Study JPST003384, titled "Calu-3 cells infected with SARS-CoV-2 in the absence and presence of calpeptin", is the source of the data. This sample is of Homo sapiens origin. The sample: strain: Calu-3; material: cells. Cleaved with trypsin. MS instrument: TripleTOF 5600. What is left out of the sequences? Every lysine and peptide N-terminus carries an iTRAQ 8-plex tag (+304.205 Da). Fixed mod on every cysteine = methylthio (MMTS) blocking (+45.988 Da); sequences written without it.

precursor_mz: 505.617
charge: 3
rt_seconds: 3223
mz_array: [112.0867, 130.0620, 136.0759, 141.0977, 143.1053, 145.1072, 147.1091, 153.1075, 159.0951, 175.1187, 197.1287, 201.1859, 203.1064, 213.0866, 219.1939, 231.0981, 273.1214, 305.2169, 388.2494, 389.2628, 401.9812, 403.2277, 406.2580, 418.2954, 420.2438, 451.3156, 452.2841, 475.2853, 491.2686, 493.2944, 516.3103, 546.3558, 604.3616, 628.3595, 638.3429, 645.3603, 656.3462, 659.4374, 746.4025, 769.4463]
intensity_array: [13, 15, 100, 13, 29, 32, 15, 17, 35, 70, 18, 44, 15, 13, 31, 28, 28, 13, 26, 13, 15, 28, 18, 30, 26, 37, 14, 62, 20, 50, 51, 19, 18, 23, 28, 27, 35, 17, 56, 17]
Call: TSYLTELIDR - 99%
Molecular formula: C60[13C]7H111N16[15N]O22
Matched intensity: 56%
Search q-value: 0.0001
Residues the ladder does not order: I8-D9
What each peak is: 112.0867 [imm(R-17)], 136.0759 [imm(Y)], 175.1187 [y(1)], 213.0866 [internal TE-18], 231.0981 [internal TE], 273.1214 [y(2)-17], 403.2277 [y(3)], 406.2580 [b(1)], 475.2853 [b(2)-18], 493.2944 [b(2)], 516.3103 [y(4)], 628.3595 [a(3)], 638.3429 [b(3)-18], 645.3603 [y(5)], 656.3462 [b(3)], 746.4025 [y(6)], 769.4463 [b(4)]